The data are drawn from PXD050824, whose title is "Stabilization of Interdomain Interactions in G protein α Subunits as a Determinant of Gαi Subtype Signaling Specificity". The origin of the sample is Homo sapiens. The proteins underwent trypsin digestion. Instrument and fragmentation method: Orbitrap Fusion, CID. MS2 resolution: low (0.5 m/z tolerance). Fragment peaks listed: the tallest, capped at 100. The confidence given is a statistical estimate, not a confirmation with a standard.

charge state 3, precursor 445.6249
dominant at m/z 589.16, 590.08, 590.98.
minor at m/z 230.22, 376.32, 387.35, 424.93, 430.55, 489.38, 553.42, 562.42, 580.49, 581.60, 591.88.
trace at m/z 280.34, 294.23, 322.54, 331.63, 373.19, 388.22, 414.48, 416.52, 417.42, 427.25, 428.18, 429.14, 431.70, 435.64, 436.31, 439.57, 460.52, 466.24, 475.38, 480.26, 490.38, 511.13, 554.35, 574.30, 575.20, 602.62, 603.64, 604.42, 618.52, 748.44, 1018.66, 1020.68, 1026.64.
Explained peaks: y1 = 376.32; y2 = 475.38; b3 = 589.16; b4++ = 373.19; b5++ = 430.55; b6++ = 480.26; prec-H2O+++ = 439.57
Proposed sequence: [TMT6plex]-LVFRDVK[TMT6plex] (30%)
Observed mass: 1333.853 Da